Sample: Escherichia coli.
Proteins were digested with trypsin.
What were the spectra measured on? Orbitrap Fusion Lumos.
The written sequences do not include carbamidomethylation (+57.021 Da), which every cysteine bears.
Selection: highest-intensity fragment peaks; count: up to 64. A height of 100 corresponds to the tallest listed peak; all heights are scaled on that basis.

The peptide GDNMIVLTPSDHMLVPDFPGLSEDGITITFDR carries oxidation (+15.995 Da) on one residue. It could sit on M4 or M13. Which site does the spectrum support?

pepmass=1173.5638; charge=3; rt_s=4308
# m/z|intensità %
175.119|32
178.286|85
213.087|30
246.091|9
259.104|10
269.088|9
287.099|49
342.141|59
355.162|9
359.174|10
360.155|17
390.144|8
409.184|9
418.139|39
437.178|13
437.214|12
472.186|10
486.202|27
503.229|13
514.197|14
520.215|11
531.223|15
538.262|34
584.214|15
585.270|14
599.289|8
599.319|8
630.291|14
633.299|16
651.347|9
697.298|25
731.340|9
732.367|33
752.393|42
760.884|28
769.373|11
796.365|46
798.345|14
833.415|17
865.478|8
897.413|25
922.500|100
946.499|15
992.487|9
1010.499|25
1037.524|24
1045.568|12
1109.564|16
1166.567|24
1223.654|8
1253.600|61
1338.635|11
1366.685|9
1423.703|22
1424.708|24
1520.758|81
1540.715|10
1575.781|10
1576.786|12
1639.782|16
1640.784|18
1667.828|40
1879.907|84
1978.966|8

The site of modification is M13; the peptide is GDNMIVLTPSDHM[+15.9949]LVPDFPGLSEDGITITFDR. Judged by b4 at 418.139, b5 at 531.223 and b6 at 630.291, the fit is to M13 and not to M4.

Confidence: 0.99
Peak annotations: 175.119: y1 | 213.087: PD internal | 246.091: NM internal | 259.104: a3 | 269.088: b3-18 | 287.099: b3 | 359.174: NMI internal | 360.155: PDF internal | 390.144: a4 | 418.139: b4 | 437.178: PSDH internal | 437.214: y3 | 503.229: a5 | 514.197: b5-17 | 531.223: b5 | 538.262: y4 | 584.214: PSDHM[+15.9949] internal | 630.291: b6 | 651.347: y5 | 697.298: PSDHM[+15.9949]L internal | 752.393: y6 | 760.884: y14^2 | 865.478: y7 | 922.500: y8 | 1010.499: b10-18 | 1037.524: y9 | 1166.567: y10 | 1253.600: y11 | 1366.685: y12 | 1423.703: y13 | 1424.708: y13 iso1 | 1520.758: y14 | 1540.715: b14 | 1575.781: b15-64 | 1576.786: b15-64 iso1 | 1639.782: b15 | 1640.784: b15 iso1 | 1667.828: y15 | 1879.907: y17 | 1978.966: y18